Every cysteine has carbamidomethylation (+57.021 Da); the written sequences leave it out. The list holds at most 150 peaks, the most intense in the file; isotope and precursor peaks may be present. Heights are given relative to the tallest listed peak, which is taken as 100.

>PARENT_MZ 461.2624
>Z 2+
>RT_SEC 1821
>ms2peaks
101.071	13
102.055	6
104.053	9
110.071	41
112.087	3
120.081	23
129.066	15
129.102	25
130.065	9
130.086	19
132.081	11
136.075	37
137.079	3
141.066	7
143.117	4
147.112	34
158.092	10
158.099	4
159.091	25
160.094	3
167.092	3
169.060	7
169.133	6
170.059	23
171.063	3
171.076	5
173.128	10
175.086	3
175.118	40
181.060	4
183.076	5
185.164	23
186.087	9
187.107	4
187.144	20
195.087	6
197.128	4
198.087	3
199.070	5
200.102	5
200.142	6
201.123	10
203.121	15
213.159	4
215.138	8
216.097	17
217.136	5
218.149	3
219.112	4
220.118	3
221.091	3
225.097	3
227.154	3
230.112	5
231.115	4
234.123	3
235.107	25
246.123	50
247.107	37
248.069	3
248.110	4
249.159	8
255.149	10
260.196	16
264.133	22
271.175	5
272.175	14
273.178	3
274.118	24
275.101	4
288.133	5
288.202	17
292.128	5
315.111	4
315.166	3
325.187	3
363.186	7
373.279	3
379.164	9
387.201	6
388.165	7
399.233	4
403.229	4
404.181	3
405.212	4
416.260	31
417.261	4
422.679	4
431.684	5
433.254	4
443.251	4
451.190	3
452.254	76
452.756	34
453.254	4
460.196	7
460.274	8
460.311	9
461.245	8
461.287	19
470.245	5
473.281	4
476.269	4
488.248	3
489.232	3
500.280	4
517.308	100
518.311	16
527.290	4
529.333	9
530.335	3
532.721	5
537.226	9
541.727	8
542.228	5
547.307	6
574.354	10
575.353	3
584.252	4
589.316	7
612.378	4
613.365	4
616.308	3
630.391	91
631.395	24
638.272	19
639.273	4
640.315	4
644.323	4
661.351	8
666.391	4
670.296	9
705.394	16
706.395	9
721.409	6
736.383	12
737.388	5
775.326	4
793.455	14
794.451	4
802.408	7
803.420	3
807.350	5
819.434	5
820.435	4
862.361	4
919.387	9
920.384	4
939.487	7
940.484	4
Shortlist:
  QYLTQLR | 99%
Mods: none
Calculated mass: 920.5080 Da
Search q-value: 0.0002
From protein: Actin-related protein 2/3 complex subunit 3 (LOC116307479, A0A6P8J1X6)
Order not fixed by the main ion series: none
Interpreted peaks:
mz,ion
101.071,a(1)
112.087,R-17 immonium
136.075,Y immonium
137.079,Y immonium+i
158.092,y(1)-17
175.118,y(1)
264.133,a(2)
271.175,y(2)-17
274.118,b(2)-18
275.101,b(2)-17
288.202,y(2)
292.128,b(2)
387.201,b(3)-18
399.233,y(3)-17
405.212,b(3)
416.260,y(3)
417.261,y(3)+i
452.254,prec-18^2
452.756,prec-18^2+i
453.254,prec-18^2+2i
488.248,b(4)-18
489.232,b(4)-17
500.280,y(4)-17
517.308,y(4)
518.311,y(4)+i
612.378,y(5)-18
613.365,y(5)-17
616.308,b(5)-18
630.391,y(5)
631.395,y(5)+i
793.455,y(6)

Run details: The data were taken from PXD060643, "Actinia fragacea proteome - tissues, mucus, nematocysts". The sample derives from Actinia fragacea. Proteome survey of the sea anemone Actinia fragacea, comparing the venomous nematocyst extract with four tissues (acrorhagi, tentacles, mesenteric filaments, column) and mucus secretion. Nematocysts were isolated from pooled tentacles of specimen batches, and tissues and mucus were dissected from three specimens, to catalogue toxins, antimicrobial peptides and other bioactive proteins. Protein digestion was performed with trypsin. Data were collected on Q Exactive HF.